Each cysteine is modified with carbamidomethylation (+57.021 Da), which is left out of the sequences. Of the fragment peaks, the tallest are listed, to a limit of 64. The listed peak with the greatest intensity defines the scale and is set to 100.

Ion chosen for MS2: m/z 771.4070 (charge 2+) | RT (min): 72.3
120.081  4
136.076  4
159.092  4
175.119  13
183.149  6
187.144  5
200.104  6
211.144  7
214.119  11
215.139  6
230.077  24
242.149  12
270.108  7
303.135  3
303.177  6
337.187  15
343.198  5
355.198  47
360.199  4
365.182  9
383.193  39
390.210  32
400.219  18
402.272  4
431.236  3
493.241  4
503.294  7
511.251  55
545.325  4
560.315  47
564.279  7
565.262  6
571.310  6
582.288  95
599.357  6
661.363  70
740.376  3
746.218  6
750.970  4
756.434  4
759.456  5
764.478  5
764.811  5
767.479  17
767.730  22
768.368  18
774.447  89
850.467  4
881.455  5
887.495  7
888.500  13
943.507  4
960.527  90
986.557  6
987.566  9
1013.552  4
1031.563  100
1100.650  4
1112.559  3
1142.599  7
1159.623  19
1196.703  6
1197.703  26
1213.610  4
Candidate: (pyro)-QGTLQAWLTGLSQR
P(correct): 99%
Competing matches: nothing close
Modifications: cyclisation to pyroglutamate on the N-terminus
Molecular formula: C68H108N20O21
Monoisotopic mass: 1540.7998 Da
Share of listed intensity explained: 78%
Bond coverage: 11 of 13
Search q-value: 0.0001
Protein: Biotin synthase (bioB, P73538)
Residues the ladder does not order: Q1-T3
Matched peaks:
1031.56 y_9
582.29 b_6
960.53 y_8
774.45 y_7
661.36 y_6
511.25 b_5
355.20 a_4
560.32 y_5
383.19 b_4
390.21 y_3
1159.62 y_10
768.37 b_7
400.22 int(GTLQ)
175.12 y_1
242.15 int(LQ)
365.18 b_4-H2O
503.29 y_4
564.28 b_6-H2O
1142.60 y_10-NH3
270.11 b_3
215.14 int(TL)
303.18 y_2
200.10 int(QA)
571.31 y_10-H2O^2
565.26 b_6-NH3
881.46 b_8
343.20 int(TLQ)
187.14 int(TL-CO)
493.24 b_5-H2O
159.09 immonium W
756.43 y_7-H2O
943.51 y_8-NH3
1013.55 y_9-H2O
740.38 a_7

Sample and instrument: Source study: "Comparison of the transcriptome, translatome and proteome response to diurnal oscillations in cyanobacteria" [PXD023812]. Species of origin: Synechocystis sp. PCC 6803 substr. GT-I. Conditions of this sample: strain: PCC 6803 substrain GT-I; material: cells; medium: BG-11; setting: turbidostat photobioreactor, artificial day-night light regime, 7% CO2. Cleaved with trypsin. Acquisition: HCD on Q Exactive HF.